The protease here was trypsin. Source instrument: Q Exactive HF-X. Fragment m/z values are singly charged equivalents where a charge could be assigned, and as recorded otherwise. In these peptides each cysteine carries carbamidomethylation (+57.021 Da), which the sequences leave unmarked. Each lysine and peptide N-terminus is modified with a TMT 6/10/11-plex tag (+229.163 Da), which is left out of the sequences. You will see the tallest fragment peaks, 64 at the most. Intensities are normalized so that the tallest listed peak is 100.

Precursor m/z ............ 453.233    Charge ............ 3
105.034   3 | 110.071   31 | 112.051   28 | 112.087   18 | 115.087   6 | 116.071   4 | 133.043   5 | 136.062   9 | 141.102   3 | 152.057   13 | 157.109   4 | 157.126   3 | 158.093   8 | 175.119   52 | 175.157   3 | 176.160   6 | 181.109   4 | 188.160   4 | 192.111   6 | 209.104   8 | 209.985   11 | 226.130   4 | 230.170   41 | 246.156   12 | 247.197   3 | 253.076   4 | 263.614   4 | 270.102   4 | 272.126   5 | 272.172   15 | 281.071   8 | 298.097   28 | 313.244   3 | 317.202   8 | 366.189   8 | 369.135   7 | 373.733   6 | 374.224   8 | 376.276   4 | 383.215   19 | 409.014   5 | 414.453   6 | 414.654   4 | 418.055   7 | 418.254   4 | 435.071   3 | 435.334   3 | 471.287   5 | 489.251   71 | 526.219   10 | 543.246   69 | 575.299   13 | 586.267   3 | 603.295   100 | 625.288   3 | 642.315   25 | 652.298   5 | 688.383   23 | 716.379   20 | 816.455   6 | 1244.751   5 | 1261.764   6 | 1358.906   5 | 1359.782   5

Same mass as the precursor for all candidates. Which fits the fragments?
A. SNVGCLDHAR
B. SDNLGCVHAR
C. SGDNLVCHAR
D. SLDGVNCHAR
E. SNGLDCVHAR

(C)

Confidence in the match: 0.99
Peak labels:
603.295 → b4
489.251 → b3
543.246 → y4
175.119 → y1
230.170 → tag ion
110.071 → imm H
298.097 → internal CH
642.315 → y5
688.383 → a5
716.379 → b5
383.215 → y3
112.087 → imm R-NH3
575.299 → a4
246.156 → y2
526.219 → y4-NH3
374.224 → b2
209.104 → internal HA
366.189 → y3-NH3
158.093 → y1-NH3
317.202 → b1
369.135 → internal CHA
192.111 → y3++
272.126 → y4++
133.043 → imm C(cam)
157.109 → y1-H2O
263.614 → y4-NH3++
181.109 → internal HA-CO
270.102 → internal CH-CO
586.267 → b4-NH3
625.288 → y5-NH3